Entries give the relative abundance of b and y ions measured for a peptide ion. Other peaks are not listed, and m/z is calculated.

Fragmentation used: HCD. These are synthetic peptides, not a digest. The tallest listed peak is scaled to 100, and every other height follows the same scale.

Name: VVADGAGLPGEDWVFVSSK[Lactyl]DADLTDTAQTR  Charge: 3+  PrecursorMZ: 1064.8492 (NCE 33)
MZ = 159.092; abundance = 25; id = imm. W / MZ = 175.119; abundance = 19; id = y1 / MZ = 199.144; abundance = 14; id = b2 / MZ = 270.181; abundance = 5; id = b3 / MZ = 276.167; abundance = 26; id = y2 / MZ = 385.208; abundance = 7; id = b4
MZ = 404.225; abundance = 20; id = y3 / MZ = 442.230; abundance = 5; id = b5 / MZ = 475.262; abundance = 29; id = y4 / MZ = 513.267; abundance = 14; id = b6 / MZ = 570.288; abundance = 13; id = b7 / MZ = 576.310; abundance = 68; id = y5
MZ = 683.372; abundance = 43; id = b8 / MZ = 691.337; abundance = 53; id = y6 / MZ = 703.842; abundance = 4; id = y12^2+ / MZ = 792.385; abundance = 80; id = y7 / MZ = 905.469; abundance = 64; id = y8 / MZ = 966.489; abundance = 5; id = b11
MZ = 1020.496; abundance = 54; id = y9 / MZ = 1081.516; abundance = 14; id = b12 / MZ = 1091.533; abundance = 64; id = y10 / MZ = 1206.560; abundance = 100; id = y11 / MZ = 1255.588; abundance = 6; id = y22^2+ / MZ = 1267.595; abundance = 20; id = b13
MZ = 1366.664; abundance = 12; id = b14 / MZ = 1406.676; abundance = 33; id = y12 / MZ = 1493.708; abundance = 34; id = y13 / MZ = 1513.732; abundance = 9; id = b15 / MZ = 1580.740; abundance = 59; id = y14 / MZ = 1679.808; abundance = 18; id = y15
MZ = 1826.877; abundance = 12; id = y16

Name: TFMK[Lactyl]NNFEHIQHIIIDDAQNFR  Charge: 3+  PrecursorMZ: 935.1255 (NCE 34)
MZ = 175.119; abundance = 31; id = y1 / MZ = 249.123; abundance = 57; id = b2 / MZ = 322.187; abundance = 6; id = y2 / MZ = 564.289; abundance = 6; id = y4 / MZ = 580.280; abundance = 6; id = b4 / MZ = 635.326; abundance = 48; id = y5
MZ = 694.323; abundance = 5; id = b5 / MZ = 750.353; abundance = 37; id = y6 / MZ = 800.372; abundance = 12; id = b12^2+ / MZ = 860.450; abundance = 14; id = y14^2+ / MZ = 865.380; abundance = 34; id = y7 / MZ = 978.464; abundance = 60; id = y8
MZ = 998.505; abundance = 7; id = y16^2+ / MZ = 1055.527; abundance = 5; id = y17^2+ / MZ = 1091.548; abundance = 100; id = y9 / MZ = 1112.548; abundance = 31; id = y18^2+ / MZ = 1184.573; abundance = 7; id = b19^2+ / MZ = 1204.632; abundance = 46; id = y10
MZ = 1212.606; abundance = 24; id = y19^2+ / MZ = 1241.595; abundance = 18; id = b20^2+ / MZ = 1278.127; abundance = 19; id = y20^2+ / MZ = 1334.620; abundance = 7; id = b10 / MZ = 1341.691; abundance = 32; id = y11 / MZ = 1462.678; abundance = 15; id = b11
MZ = 1469.750; abundance = 22; id = y12 / MZ = 1582.834; abundance = 10; id = y13

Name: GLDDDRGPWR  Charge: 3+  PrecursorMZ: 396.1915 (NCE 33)
MZ = 171.113; abundance = 11; id = b2 / MZ = 175.119; abundance = 40; id = y1 / MZ = 229.629; abundance = 2; id = y3^2+ / MZ = 286.140; abundance = 1; id = b3 / MZ = 336.190; abundance = 50; id = y5^2+ / MZ = 361.198; abundance = 4; id = y2
MZ = 393.704; abundance = 100; id = y6^2+ / MZ = 451.217; abundance = 39; id = y7^2+ / MZ = 458.251; abundance = 10; id = y3 / MZ = 508.731; abundance = 87; id = y8^2+ / MZ = 515.273; abundance = 40; id = y4 / MZ = 565.273; abundance = 2; id = y9^2+

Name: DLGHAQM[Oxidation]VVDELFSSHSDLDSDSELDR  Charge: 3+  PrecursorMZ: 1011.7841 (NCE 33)
MZ = 175.119; abundance = 100; id = y1 / MZ = 229.118; abundance = 30; id = b2 / MZ = 423.199; abundance = 22; id = b4 / MZ = 619.305; abundance = 19; id = y5 / MZ = 769.330; abundance = 17; id = b7 / MZ = 821.364; abundance = 23; id = y7
MZ = 936.391; abundance = 19; id = y8 / MZ = 1251.534; abundance = 27; id = y11 / MZ = 1251.540; abundance = 27; id = b23^2+ / MZ = 1324.620; abundance = 35; id = b12

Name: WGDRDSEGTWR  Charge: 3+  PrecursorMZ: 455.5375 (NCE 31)
MZ = 175.119; abundance = 17; id = y1 / MZ = 181.103; abundance = 1; id = y2^2+ / MZ = 231.627; abundance = 1; id = y3^2+ / MZ = 260.137; abundance = 2; id = y4^2+ / MZ = 361.198; abundance = 9; id = y2 / MZ = 462.246; abundance = 5; id = y3
MZ = 503.739; abundance = 7; id = y8^2+ / MZ = 519.267; abundance = 23; id = y4 / MZ = 589.763; abundance = 100; id = y10^2+ / MZ = 630.263; abundance = 4; id = b5 / MZ = 648.310; abundance = 7; id = y5 / MZ = 717.295; abundance = 1; id = b6
MZ = 735.342; abundance = 3; id = y6 / MZ = 850.369; abundance = 2; id = y7 / MZ = 903.359; abundance = 1; id = b8 / MZ = 1004.407; abundance = 1; id = b9

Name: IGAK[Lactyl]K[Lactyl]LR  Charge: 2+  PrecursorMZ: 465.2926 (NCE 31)
MZ = 171.113; abundance = 25; id = b2 / MZ = 175.119; abundance = 29; id = y1 / MZ = 242.150; abundance = 12; id = b3 / MZ = 288.203; abundance = 18; id = y2 / MZ = 344.721; abundance = 12; id = y4^2+ / MZ = 378.237; abundance = 1; id = b6^2+
MZ = 380.240; abundance = 23; id = y5^2+ / MZ = 408.751; abundance = 11; id = y6^2+ / MZ = 442.266; abundance = 4; id = b4 / MZ = 488.319; abundance = 24; id = y3 / MZ = 642.382; abundance = 2; id = b5 / MZ = 688.435; abundance = 28; id = y4
MZ = 755.466; abundance = 1; id = b6 / MZ = 759.472; abundance = 41; id = y5 / MZ = 816.494; abundance = 100; id = y6

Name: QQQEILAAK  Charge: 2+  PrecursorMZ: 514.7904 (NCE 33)
MZ = 147.113; abundance = 67; id = y1 / MZ = 218.150; abundance = 69; id = y2 / MZ = 257.124; abundance = 3; id = b2 / MZ = 289.187; abundance = 100; id = y3 / MZ = 385.183; abundance = 3; id = b3 / MZ = 402.271; abundance = 58; id = y4
MZ = 514.226; abundance = 11; id = b4 / MZ = 515.355; abundance = 5; id = y5

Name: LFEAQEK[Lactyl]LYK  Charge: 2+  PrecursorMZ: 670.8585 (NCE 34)
MZ = 147.113; abundance = 66; id = y1 / MZ = 261.160; abundance = 67; id = b2 / MZ = 310.176; abundance = 28; id = y2 / MZ = 390.202; abundance = 17; id = b3 / MZ = 423.260; abundance = 35; id = y3 / MZ = 461.239; abundance = 6; id = b4
MZ = 589.298; abundance = 11; id = b5 / MZ = 597.806; abundance = 10; id = b9^2+ / MZ = 623.376; abundance = 32; id = y4 / MZ = 752.419; abundance = 31; id = y5 / MZ = 880.477; abundance = 33; id = y6 / MZ = 951.515; abundance = 83; id = y7
MZ = 1080.557; abundance = 100; id = y8 / MZ = 1227.626; abundance = 24; id = y9

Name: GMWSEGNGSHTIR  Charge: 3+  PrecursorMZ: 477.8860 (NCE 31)
MZ = 175.119; abundance = 43; id = y1 / MZ = 189.069; abundance = 48; id = b2 / MZ = 263.658; abundance = 8; id = y4^2+ / MZ = 288.203; abundance = 13; id = y2 / MZ = 307.174; abundance = 11; id = y5^2+ / MZ = 335.685; abundance = 12; id = y6^2+
MZ = 375.149; abundance = 13; id = b3 / MZ = 389.251; abundance = 41; id = y3 / MZ = 392.707; abundance = 21; id = y7^2+ / MZ = 421.217; abundance = 77; id = y8^2+ / MZ = 462.181; abundance = 3; id = b4 / MZ = 485.739; abundance = 42; id = y9^2+
MZ = 526.310; abundance = 32; id = y4 / MZ = 529.255; abundance = 100; id = y10^2+ / MZ = 591.223; abundance = 1; id = b5 / MZ = 613.342; abundance = 27; id = y5 / MZ = 622.294; abundance = 51; id = y11^2+ / MZ = 648.245; abundance = 1; id = b6
MZ = 670.363; abundance = 40; id = y6 / MZ = 762.288; abundance = 1; id = b7 / MZ = 784.406; abundance = 18; id = y7 / MZ = 841.427; abundance = 57; id = y8 / MZ = 970.470; abundance = 21; id = y9 / MZ = 1057.502; abundance = 28; id = y10

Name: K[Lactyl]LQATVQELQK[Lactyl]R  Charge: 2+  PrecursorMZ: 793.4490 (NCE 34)
MZ = 175.119; abundance = 19; id = y1 / MZ = 314.207; abundance = 50; id = b2 / MZ = 357.213; abundance = 2; id = b6^2+ / MZ = 375.235; abundance = 17; id = y2 / MZ = 437.243; abundance = 1; id = y6^2+ / MZ = 442.266; abundance = 52; id = b3
MZ = 503.294; abundance = 22; id = y3 / MZ = 513.303; abundance = 10; id = b4 / MZ = 614.351; abundance = 3; id = b5 / MZ = 616.378; abundance = 29; id = y4 / MZ = 713.419; abundance = 2; id = b6 / MZ = 745.420; abundance = 30; id = y5
MZ = 873.479; abundance = 72; id = y6 / MZ = 972.547; abundance = 53; id = y7 / MZ = 1073.595; abundance = 86; id = y8 / MZ = 1144.632; abundance = 100; id = y9 / MZ = 1272.691; abundance = 97; id = y10 / MZ = 1385.775; abundance = 19; id = y11

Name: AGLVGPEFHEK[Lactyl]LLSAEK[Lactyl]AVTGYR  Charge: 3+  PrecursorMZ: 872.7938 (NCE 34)
MZ = 175.119; abundance = 82; id = y1 / MZ = 242.150; abundance = 100; id = b3 / MZ = 341.218; abundance = 16; id = b4 / MZ = 395.204; abundance = 32; id = y3 / MZ = 398.240; abundance = 11; id = b5 / MZ = 496.251; abundance = 34; id = y4
MZ = 595.320; abundance = 45; id = y5 / MZ = 666.357; abundance = 57; id = y6 / MZ = 866.473; abundance = 31; id = y7 / MZ = 995.516; abundance = 55; id = y8 / MZ = 1066.553; abundance = 39; id = y9 / MZ = 1138.582; abundance = 35; id = y19^2+
MZ = 1153.585; abundance = 92; id = y10 / MZ = 1266.669; abundance = 49; id = y11 / MZ = 1350.705; abundance = 34; id = b12 / MZ = 1379.753; abundance = 27; id = y12 / MZ = 1579.869; abundance = 23; id = y13 / MZ = 1708.912; abundance = 21; id = y14